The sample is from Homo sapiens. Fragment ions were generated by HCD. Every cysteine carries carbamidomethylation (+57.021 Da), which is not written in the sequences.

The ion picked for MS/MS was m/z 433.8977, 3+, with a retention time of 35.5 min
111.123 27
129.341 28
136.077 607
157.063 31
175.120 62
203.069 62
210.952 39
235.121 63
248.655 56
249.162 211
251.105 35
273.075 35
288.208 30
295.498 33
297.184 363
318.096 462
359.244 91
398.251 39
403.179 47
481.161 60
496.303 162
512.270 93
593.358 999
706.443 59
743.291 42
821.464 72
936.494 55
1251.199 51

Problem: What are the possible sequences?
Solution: LYSDDIPHALR - near certain

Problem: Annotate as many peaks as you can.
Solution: 593.36 y5 | 136.08 Y immonium | 318.10 internal SDD | 297.18 y5^2+ | 249.16 a2 | 496.30 y4 | 512.27 y9^2+ | 359.24 y3 | 821.46 y7 | 235.12 internal PH | 203.07 internal SD | 175.12 y1 | 481.16 internal YSDD | 706.44 y6 | 248.66 y4^2+ | 936.49 y8 | 251.11 internal YS | 288.21 y2

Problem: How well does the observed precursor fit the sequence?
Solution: The error is +7.2 ppm, given a calculated m/z of 433.8946.

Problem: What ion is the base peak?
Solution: The ion y5 accounts for m/z 593.358: the last 5 residues (PHALR), charge 1+.

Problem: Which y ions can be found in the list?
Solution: y1, y2, y3, y4, y5, y6, y7, y8 and y9.

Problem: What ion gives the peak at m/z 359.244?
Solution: It is y3 at m/z 359.244: the last 3 residues (ALR), charge 1+.